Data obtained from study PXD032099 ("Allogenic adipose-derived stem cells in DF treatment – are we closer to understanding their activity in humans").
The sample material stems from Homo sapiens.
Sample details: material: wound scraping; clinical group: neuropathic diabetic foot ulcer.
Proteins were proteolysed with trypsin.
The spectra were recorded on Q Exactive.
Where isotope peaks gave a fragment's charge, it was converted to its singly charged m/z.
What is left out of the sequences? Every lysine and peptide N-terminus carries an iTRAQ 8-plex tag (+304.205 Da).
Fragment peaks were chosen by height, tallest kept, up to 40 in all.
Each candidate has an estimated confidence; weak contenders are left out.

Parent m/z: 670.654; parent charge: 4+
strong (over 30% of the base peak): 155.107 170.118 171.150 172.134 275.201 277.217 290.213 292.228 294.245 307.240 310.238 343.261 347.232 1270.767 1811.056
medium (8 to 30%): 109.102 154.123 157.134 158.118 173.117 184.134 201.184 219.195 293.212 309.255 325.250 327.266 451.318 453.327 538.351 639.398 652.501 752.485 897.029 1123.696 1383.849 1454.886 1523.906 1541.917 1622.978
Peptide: ASLDKFLASVSTVLTSK (99%)
Observed mass: 2678.587 Da | Termini: one end was not made by the enzyme | Order not shown by the fragments: A1-K5, V10-V13
Fragment assignments: 451.318: y1; 538.351: y2; 639.398: y3; 752.485: y4; 1123.696: b5; 1270.767: b6; 1383.849: b7; 1454.886: b8; 1523.906: b9-H2O; 1541.917: b9; 1622.978: b10-H2O; 1811.056: b12-H2O